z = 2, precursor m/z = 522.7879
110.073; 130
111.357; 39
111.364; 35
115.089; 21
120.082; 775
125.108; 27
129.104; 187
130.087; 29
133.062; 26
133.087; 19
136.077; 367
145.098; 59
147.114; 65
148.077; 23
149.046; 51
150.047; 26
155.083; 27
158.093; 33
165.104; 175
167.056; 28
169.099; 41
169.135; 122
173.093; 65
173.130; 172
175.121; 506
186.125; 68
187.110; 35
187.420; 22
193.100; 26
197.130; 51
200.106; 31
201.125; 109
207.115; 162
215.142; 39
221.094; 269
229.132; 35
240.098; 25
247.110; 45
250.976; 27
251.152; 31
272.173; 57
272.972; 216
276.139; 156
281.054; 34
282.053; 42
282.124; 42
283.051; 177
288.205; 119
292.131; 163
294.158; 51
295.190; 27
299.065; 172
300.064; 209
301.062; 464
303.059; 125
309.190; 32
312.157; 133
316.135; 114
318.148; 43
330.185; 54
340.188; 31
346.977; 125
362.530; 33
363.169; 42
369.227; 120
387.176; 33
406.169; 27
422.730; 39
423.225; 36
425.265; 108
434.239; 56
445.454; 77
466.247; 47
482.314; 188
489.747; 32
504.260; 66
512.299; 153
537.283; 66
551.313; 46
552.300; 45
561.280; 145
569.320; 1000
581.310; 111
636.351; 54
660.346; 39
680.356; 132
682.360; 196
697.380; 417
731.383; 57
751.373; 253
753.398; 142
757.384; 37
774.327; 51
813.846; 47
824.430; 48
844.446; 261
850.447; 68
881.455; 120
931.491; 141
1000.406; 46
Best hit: LSFQGSHLR
Confidence in the match: almost certain, 99%
Other candidates: nothing close
Elemental formula: C46H73N15O13 | Calculated monoisotopic mass: 1043.5512 Da | Mass error: +9.6 ppm | Share of listed intensity explained: 39% | Protein match: DNA ligase 3 (LIG3, P49916) | Position in protein: 57-65 | Protein's organism: Homo sapiens
Fragment ions:
110.07,H immonium
120.08,F immonium
158.09,y1-NH3
173.13,a2
175.12,y1
201.13,b2
282.12,int GSH
288.21,y2
330.19,b3-H2O
340.19,y6-H2O++
363.17,int SFQ
422.73,y7++
425.27,y3
466.25,y8++
512.30,y4
551.31,y5-H2O
569.32,y5
680.36,y6-NH3
697.38,y6
844.45,y7
931.49,y8

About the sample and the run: Sample source (organism): Homo sapiens. The spectra were recorded with HCD fragmentation.